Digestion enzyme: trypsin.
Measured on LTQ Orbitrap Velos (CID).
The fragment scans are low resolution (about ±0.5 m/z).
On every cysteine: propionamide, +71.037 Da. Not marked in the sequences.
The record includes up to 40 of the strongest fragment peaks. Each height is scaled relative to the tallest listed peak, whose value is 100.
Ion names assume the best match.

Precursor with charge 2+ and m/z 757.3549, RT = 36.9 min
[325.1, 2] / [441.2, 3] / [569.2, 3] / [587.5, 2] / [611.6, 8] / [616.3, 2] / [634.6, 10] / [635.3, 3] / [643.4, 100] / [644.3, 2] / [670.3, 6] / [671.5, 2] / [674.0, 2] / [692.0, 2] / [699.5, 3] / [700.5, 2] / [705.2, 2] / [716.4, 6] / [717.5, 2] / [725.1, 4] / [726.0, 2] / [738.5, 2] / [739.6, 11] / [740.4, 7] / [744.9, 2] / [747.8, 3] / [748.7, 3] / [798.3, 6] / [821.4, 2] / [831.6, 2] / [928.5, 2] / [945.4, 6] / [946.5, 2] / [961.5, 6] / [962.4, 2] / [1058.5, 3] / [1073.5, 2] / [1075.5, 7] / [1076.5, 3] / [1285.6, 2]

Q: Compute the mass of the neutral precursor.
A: 1512.695 Da. Working: subtract the proton mass 1.00728 from the m/z, then multiply by 2.

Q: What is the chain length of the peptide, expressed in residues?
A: It contains 12 residues.

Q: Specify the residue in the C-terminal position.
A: Residue: lysine (K).

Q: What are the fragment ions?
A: 441.2 = y3, 569.2 = y4, 634.6 = y10-H2O^2, 643.4 = y10^2, 670.3 = y5, 671.5 = y5 M+1, 716.4 = b6, 717.5 = b6 M+1, 798.3 = y6, 945.4 = b8, 946.5 = b8 M+1, 961.5 = y7, 962.4 = y7 M+1, 1058.5 = y8-NH3, 1075.5 = y8, 1076.5 = y8 M+1

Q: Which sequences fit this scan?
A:
1. DLPLNYQTQM(+15.99)M(+15.99)K | 99%

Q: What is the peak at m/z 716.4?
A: m/z: 716.4 | Ion: b6 | Description: the first 6 residues (DLPLNY), charge 1+